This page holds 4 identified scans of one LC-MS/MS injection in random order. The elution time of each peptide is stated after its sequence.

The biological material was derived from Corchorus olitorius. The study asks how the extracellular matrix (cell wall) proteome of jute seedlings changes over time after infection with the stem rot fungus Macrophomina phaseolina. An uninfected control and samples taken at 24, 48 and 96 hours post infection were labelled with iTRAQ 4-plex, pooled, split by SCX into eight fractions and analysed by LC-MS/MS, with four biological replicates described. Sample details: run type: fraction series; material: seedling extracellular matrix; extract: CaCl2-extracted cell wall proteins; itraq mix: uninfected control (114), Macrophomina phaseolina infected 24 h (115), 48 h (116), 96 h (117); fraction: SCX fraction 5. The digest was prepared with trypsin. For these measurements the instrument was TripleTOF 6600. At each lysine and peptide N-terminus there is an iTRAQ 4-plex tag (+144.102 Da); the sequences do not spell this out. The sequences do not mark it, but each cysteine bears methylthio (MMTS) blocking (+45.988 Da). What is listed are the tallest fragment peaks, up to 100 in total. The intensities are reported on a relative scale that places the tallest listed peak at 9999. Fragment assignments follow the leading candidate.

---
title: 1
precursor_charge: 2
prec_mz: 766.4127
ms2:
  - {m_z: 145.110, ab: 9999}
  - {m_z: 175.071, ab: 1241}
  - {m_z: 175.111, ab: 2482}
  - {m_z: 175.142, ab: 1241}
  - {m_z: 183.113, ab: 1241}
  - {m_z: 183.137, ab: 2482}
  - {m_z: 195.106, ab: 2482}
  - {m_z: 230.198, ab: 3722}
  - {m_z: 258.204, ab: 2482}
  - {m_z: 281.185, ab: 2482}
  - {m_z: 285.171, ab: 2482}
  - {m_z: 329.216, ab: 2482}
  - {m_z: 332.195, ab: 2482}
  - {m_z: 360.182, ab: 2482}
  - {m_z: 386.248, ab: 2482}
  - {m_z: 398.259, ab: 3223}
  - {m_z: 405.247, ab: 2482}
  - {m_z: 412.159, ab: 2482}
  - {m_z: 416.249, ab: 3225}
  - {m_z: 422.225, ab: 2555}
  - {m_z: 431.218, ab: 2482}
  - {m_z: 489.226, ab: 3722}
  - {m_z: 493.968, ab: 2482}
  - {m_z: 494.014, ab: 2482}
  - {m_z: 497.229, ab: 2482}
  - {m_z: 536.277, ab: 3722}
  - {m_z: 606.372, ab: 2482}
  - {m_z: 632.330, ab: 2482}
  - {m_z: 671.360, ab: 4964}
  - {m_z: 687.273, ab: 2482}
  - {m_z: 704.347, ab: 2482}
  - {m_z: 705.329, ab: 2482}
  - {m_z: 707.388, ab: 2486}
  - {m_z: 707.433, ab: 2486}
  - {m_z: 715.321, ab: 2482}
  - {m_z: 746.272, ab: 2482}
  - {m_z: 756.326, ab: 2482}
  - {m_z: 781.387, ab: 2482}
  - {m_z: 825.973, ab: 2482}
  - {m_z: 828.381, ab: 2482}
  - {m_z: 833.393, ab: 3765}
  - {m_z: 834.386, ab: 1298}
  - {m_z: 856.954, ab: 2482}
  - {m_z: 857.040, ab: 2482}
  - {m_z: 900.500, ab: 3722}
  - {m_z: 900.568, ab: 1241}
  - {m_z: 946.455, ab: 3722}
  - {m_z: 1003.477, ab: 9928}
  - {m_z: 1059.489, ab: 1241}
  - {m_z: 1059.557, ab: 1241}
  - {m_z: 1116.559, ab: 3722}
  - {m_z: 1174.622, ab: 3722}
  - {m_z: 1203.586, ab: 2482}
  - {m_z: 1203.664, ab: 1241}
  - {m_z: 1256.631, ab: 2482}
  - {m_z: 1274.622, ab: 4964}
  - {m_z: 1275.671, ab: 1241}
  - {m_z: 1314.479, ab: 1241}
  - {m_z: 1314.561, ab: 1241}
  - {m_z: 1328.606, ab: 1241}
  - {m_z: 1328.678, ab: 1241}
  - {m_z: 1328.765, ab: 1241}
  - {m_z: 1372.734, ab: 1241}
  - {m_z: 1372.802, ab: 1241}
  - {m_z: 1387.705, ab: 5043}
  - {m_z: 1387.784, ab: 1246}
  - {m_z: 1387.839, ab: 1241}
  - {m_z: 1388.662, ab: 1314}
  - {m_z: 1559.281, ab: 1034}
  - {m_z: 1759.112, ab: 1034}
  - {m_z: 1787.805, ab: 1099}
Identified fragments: 489.226 -> y4; 704.347 -> y6 +NT; 833.393 -> y7 +E; 946.455 -> y8 +L; 1003.477 -> y9 +G; 1116.559 -> y10 +I; 1203.586 -> y11 +S; 1274.622 -> y12 +A; 416.249 -> b3 +LAS; 1256.631 -> y12-H2O; 398.259 -> b3-H2O; 230.198 -> a1; 145.110 -> whole tag; 834.386 -> y7 iso1
Rank 1: LASIGLENTEANR
Confidence: 99%
Alternatives: nothing close
Recorded at 14.6 min

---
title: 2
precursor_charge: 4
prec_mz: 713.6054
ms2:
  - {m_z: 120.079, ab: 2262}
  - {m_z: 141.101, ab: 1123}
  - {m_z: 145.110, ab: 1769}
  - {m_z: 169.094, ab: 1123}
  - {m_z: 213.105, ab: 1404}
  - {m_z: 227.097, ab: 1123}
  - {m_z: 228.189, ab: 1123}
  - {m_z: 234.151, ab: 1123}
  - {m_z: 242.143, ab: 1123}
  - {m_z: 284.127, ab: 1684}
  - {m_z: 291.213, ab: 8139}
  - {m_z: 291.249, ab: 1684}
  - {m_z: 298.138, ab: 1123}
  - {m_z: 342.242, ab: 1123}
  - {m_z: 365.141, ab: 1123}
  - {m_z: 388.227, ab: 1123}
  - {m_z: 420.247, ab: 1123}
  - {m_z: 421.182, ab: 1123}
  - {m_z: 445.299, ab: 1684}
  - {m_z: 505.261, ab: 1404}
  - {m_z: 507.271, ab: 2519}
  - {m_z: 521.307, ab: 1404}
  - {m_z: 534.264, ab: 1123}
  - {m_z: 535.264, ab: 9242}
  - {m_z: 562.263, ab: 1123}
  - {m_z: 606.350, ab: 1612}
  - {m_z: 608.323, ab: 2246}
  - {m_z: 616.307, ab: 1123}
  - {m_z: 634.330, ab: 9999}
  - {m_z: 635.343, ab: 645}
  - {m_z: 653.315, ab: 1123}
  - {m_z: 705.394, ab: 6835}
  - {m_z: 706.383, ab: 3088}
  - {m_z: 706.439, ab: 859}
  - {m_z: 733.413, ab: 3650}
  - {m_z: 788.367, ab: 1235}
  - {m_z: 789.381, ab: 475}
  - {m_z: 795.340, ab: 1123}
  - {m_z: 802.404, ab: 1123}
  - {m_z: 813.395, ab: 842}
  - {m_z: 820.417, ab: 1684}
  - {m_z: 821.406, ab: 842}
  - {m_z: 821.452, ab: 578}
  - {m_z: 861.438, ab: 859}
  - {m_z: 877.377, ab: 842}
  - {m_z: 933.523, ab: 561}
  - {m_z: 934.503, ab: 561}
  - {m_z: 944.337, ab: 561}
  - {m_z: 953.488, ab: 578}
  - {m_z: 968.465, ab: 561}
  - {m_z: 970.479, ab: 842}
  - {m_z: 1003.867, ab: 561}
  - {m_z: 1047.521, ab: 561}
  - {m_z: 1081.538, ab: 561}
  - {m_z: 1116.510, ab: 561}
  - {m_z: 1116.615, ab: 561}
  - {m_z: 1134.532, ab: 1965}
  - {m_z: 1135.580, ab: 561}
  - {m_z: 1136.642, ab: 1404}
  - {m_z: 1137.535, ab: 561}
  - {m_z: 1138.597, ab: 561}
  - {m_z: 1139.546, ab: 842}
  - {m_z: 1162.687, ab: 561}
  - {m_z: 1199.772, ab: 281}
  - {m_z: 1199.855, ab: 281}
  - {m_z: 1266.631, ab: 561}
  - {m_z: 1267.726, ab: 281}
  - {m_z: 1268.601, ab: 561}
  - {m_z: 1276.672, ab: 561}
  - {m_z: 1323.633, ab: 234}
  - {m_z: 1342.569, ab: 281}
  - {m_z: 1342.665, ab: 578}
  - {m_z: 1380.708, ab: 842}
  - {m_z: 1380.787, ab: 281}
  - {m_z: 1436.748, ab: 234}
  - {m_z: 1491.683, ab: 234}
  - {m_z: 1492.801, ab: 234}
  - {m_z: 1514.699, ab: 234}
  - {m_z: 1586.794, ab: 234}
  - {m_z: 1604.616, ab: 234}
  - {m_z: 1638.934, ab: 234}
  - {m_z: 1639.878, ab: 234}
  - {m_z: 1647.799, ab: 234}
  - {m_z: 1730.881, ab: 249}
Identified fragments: 291.213 -> y1 +K; 420.247 -> y2 +E; 521.307 -> y3 +T; 608.323 -> y4 +S; 705.394 -> y5 +P; 820.417 -> y6 +D; 933.523 -> y7 +I; 1266.631 -> y10 +EGF; 535.264 -> b4; 634.330 -> b5 +V; 733.413 -> b6 +V; 861.438 -> b7 +Q; 1134.532 -> b10 +TGD; 1514.699 -> b14; 802.404 -> y6-H2O; 616.307 -> b5-H2O; 1116.510 -> b10-H2O; 1342.665 -> b12-H2O; 507.271 -> a4; 141.101 -> internal PA-CO; 169.094 -> internal PA; 284.127 -> internal PEG; 298.138 -> internal PAE; 120.079 -> imm(F); 145.110 -> whole tag; 635.343 -> b5 iso1; 821.406 -> y6 iso1
Rank 1: ADGFVVQTGDPEGPAEGFIDPSTEK
Confidence: 99%
Alternatives: nothing close
Recorded at 27.0 min

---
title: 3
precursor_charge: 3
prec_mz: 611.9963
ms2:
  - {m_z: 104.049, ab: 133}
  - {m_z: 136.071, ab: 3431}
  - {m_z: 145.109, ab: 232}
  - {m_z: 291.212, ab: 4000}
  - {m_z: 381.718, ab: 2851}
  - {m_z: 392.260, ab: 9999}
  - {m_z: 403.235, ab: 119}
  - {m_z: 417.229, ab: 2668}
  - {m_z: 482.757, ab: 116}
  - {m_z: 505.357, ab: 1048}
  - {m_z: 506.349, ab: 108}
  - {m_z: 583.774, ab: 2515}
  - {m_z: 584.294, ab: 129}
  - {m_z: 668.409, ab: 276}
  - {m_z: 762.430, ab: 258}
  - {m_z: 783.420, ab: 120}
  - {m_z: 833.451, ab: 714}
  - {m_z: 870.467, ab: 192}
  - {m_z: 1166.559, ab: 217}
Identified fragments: 291.212 -> y1 +K; 392.260 -> y2 +T; 505.357 -> y3 +I; 668.409 -> y4 +Y; 783.420 -> y5 +D; 870.467 -> y6 +S; 762.430 -> b4; 381.718 -> b4 2+; 833.451 -> b5 +A; 417.229 -> b5 2+; 482.757 -> b6 2+ +M; 1166.559 -> b8 +SD; 583.774 -> b8 2+; 145.109 -> whole tag
Rank 1: SKEEAMSDYITK
Confidence: 99%
Alternatives: nothing close
Recorded at 12.9 min

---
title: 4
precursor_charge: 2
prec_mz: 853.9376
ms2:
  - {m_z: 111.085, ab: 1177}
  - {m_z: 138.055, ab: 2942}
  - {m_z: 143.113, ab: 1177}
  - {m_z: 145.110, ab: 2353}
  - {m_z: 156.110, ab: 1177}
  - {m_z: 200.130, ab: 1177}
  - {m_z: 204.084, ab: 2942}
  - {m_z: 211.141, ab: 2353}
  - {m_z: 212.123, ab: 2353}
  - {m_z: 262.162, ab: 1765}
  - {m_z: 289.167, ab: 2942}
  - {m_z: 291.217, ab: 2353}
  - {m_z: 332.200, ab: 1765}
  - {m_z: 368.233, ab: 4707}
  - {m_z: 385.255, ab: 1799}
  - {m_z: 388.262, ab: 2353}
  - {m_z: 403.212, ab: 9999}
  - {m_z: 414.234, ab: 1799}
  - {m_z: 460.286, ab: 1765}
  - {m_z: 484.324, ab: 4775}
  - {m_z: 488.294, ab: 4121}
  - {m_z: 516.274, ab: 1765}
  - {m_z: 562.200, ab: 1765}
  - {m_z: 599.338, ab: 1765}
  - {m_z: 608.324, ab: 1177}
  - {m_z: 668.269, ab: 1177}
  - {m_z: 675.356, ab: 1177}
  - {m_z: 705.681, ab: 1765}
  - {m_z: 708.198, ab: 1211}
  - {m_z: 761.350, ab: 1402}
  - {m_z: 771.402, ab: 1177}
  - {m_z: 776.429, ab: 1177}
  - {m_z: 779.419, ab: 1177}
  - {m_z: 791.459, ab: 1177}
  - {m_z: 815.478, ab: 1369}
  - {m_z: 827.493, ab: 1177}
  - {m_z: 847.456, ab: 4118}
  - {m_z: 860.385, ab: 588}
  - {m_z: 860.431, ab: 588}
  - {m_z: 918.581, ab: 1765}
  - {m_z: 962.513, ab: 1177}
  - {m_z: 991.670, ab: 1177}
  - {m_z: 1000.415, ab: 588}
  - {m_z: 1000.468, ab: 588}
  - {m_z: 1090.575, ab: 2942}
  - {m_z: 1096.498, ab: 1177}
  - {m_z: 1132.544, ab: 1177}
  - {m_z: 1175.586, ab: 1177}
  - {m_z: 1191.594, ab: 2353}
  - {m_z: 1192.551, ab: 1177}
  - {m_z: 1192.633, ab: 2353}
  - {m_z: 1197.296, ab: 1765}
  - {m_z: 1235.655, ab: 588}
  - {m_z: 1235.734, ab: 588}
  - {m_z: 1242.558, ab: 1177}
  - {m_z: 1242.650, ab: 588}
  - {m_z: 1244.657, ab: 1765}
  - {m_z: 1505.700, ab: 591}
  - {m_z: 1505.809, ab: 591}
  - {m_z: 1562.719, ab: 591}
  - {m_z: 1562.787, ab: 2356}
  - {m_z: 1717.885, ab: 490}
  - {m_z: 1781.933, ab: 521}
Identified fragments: 385.255 -> y3 +PLR; 484.324 -> y4 +V; 599.338 -> y5 +D; 847.456 -> y7 +FT; 962.513 -> y8 +D; 1090.575 -> y10 +GA; 1191.594 -> y11 +T; 1505.809 -> y14 +SNI; 289.167 -> b2 +GS; 403.212 -> b3 +N; 516.274 -> b4 +I; 860.431 -> b8; 368.233 -> y3-NH3; 488.294 -> a4; 145.110 -> whole tag
Rank 1: GSNITGADFTDVPLR
Confidence: 99%
Alternatives: nothing close
Recorded at 20.8 min